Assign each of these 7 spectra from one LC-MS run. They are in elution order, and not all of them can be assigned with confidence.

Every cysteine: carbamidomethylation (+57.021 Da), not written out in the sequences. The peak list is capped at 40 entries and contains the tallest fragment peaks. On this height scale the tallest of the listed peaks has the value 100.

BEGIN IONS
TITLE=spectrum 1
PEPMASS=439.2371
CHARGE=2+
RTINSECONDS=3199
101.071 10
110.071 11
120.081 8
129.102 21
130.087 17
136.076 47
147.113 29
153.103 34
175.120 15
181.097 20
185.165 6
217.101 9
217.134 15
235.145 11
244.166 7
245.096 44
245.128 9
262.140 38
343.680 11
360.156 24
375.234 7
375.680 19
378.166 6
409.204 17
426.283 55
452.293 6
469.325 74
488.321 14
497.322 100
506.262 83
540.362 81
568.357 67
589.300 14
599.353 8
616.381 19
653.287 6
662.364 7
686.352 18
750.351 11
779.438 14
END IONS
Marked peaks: none
Ranking: none found
A peptide near this m/z would explain some peaks: RVLGAAPM[+15.9949]PFDK [z=3] - y1 147.113, y2 262.140, b4 426.283, b5 497.322, y4 506.262, b6 568.357, y6 750.351

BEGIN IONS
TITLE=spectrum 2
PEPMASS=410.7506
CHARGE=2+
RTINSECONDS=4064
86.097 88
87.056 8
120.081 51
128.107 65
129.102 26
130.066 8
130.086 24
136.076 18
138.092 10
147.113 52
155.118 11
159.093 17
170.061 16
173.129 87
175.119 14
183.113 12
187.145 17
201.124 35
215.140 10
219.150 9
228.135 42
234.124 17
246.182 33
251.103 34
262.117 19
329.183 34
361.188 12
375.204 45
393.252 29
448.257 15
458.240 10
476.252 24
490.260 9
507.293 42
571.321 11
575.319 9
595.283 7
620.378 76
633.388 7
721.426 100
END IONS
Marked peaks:
147.113 y1
246.182 y2
393.252 y3
507.293 y4
620.378 y5
721.426 y6
201.124 b2
575.319 b5
129.102 y1-H2O
130.086 y1-NH3
183.113 b2-H2O
173.129 a2
187.145 int(TL-CO)
215.140 int(TL)
228.135 int(LN)
329.183 int(TLN)
361.188 int(NFV)
375.204 int(LNF)
476.252 int(TLNF)
86.097 imm. L/I
87.056 imm. N
120.081 imm. F
Ranking:
  VTLNFVK (0.98)
Calculated monoisotopic mass: 819.4854 Da | Protein's organism: Bombyx mori

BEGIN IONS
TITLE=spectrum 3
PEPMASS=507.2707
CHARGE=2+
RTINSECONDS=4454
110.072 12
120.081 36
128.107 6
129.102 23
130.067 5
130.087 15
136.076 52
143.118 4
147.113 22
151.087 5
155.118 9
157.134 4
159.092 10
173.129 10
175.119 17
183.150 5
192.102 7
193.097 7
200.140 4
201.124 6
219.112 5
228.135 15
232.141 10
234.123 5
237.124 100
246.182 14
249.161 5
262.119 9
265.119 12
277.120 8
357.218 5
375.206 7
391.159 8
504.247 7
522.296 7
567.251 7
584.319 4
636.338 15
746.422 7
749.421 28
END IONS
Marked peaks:
147.113 y1
246.182 y2
522.296 y4
636.338 y5
749.421 y6
265.119 b2
129.102 y1-H2O
130.087 y1-NH3
357.218 y3-H2O
237.124 a2
200.140 int(LN-CO)
228.135 int(LN)
234.123 int(NF-CO)
262.119 int(NF)
277.120 int(FE)
375.206 int(LNF)
504.247 int(LNFE)
120.081 imm. F
136.076 imm. Y
Ranking:
  TYLNFEVK (0.90)
Calculated monoisotopic mass: 1012.5229 Da | Protein's organism: Bombyx mori

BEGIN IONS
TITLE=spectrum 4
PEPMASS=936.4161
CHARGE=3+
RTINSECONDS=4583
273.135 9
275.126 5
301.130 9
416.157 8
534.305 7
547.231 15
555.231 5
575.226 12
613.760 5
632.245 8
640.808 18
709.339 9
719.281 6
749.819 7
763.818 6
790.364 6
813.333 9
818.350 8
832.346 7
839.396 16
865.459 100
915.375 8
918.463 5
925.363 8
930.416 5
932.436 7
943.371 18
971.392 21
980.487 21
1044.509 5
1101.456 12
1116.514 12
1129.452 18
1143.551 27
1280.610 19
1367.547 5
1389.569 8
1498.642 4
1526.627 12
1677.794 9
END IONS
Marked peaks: none
Ranking: unassigned

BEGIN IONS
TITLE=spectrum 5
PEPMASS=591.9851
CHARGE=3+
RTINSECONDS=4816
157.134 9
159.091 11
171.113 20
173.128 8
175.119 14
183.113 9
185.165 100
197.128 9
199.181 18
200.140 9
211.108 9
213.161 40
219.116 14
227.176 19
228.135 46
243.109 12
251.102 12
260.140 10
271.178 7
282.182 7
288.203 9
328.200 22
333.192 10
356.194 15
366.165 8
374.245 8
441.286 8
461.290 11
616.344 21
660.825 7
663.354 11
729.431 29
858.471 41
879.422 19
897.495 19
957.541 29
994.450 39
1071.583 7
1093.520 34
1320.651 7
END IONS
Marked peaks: none
Ranking: unidentified

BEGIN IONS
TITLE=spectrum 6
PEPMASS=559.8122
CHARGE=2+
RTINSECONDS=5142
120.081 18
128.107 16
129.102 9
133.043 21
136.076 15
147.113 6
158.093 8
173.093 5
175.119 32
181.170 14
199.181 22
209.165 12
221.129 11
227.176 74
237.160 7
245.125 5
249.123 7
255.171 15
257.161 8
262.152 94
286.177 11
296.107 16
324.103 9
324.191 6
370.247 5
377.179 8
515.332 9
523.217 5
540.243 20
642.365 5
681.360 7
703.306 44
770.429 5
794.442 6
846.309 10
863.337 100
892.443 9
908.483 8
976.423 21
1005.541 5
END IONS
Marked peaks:
147.113 y1
892.443 y8
1005.541 y9
227.176 b2
129.102 y1-H2O
209.165 b2-H2O
199.181 a2
Ranking:
  LLMDEVSALK (0.55)
  anything else (0.45)

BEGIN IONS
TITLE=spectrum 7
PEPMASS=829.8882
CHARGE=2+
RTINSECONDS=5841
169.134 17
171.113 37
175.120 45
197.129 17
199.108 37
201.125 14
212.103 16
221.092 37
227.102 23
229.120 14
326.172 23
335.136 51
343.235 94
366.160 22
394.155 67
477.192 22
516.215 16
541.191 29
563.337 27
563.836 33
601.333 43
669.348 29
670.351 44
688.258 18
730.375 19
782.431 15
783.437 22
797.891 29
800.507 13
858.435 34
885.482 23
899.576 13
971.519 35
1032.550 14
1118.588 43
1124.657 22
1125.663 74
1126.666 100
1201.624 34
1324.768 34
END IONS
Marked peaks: none
Ranking: not identified

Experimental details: Species sampled: Bombyx mori. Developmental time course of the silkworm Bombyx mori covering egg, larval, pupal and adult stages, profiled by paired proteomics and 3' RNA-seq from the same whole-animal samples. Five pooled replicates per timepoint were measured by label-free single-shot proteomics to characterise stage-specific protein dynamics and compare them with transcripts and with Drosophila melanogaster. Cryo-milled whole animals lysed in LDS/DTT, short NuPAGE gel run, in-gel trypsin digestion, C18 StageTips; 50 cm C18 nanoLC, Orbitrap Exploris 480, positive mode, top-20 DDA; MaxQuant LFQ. The sample: material: whole animal; time: pupa, day 3 post-pupation; stage: pupa. Proteins were digested with trypsin. MS2 spectra: HCD, acquired on Orbitrap Exploris 480.